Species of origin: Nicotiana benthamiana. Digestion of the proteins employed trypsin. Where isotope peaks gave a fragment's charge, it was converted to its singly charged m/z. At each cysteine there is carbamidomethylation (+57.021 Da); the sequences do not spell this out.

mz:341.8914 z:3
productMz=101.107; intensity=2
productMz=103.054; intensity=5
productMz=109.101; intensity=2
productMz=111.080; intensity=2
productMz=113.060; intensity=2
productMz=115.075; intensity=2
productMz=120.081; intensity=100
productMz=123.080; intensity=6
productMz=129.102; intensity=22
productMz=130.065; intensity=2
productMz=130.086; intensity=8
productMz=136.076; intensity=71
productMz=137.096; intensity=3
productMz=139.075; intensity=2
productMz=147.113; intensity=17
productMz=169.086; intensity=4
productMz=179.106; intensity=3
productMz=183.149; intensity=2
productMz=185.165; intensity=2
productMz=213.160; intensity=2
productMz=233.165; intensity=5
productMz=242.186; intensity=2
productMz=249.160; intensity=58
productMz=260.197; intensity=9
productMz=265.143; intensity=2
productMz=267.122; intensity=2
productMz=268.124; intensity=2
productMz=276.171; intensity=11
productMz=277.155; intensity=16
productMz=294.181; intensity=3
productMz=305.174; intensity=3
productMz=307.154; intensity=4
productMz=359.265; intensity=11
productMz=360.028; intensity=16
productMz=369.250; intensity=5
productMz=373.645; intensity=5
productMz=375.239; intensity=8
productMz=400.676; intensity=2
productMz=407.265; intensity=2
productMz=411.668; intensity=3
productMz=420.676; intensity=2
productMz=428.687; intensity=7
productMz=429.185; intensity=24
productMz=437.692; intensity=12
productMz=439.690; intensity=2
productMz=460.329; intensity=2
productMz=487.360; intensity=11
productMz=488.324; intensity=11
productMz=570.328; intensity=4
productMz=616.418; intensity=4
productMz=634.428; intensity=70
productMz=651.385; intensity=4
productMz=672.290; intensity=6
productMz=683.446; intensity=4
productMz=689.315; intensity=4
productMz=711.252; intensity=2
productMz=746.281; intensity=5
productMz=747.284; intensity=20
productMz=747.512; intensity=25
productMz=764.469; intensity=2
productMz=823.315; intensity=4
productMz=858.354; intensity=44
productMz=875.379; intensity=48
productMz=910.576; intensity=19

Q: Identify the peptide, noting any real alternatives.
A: IYIFKVLK, 99%

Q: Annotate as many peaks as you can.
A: 120.081 [immonium F]; 136.076 [immonium Y]; 634.428 [y5]; 249.160 [a2]; 747.512 [y6]; 129.102 [y1-H2O]; 910.576 [y7]; 147.113 [y1]; 277.155 [b2]; 276.171 [internal-FK]; 488.324 [internal-IFKV]; 487.360 [y4]; 359.265 [y3]; 260.197 [y2]; 130.086 [y1-NH3]; 375.239 [internal-FKV]; 185.165 [internal-VL-CO]; 101.107 [immonium K]; 764.469 [b6]; 242.186 [y2-H2O]; 213.160 [internal-VL]

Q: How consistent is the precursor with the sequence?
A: The calculated m/z is 341.8916, so the error is -0.5 ppm.

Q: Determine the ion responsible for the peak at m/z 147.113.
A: m/z 147.113, ion y1, the last residue (K), charge 1+.

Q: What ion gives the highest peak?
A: That's immonium F at m/z 120.081, in other words the immonium ion of phenylalanine.